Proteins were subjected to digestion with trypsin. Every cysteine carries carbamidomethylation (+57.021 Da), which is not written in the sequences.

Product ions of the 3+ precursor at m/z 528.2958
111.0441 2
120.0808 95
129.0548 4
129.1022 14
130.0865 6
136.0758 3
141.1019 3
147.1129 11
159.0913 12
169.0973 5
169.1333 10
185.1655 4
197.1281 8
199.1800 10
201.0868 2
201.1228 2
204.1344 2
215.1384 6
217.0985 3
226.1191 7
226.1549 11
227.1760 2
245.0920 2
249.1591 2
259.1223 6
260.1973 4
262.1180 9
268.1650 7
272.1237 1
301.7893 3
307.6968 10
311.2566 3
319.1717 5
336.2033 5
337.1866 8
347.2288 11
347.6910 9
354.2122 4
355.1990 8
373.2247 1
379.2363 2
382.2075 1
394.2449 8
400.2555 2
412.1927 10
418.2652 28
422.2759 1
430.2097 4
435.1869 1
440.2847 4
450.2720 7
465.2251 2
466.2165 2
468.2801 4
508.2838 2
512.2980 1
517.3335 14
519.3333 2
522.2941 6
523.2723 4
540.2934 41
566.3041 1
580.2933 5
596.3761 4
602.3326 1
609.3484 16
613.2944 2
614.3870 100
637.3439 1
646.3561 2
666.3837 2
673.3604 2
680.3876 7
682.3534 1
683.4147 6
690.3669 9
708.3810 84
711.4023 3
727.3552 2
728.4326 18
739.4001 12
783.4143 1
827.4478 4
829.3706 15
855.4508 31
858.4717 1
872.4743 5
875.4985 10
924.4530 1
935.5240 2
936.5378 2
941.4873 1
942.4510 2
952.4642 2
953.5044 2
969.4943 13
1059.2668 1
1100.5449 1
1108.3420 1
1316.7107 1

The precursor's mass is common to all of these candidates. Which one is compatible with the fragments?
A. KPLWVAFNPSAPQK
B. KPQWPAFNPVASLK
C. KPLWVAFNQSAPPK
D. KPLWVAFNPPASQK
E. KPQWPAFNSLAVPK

B, that is, KPQWPAFNPVASLK.

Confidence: very strong
Annotated peaks:
mz,ion
120.0808,Imm-F
129.1022,y1-H2O
130.0865,y1-NH3
147.1129,y1
159.0913,Imm-W
169.0973,b3-NH3^2+
169.1333,internal PV-CO
197.1281,internal PV
201.1228,y4-NH3^2+
226.1191,internal PQ
226.1549,b2
260.1973,y2
262.1180,internal FN
268.1650,internal PVA
307.6968,y6^2+
336.2033,b3-H2O
337.1866,b3-NH3
347.2288,y3
354.2122,b3
355.1990,internal PVAS
382.2075,internal NPVA
400.2555,y4-H2O
418.2652,y4
430.2097,internal PAFN
468.2801,internal PVASL
512.2980,a4
517.3335,y5
522.2941,y10^2+
540.2934,b4
596.3761,y6-H2O
609.3484,a5
614.3870,y6
637.3439,b5
680.3876,a6
690.3669,b6-H2O
708.3810,b6
711.4023,y7-NH3
727.3552,internal PQWPAF
728.4326,y7
855.4508,b7
858.4717,y8-NH3
875.4985,y8
952.4642,b8-NH3
969.4943,b8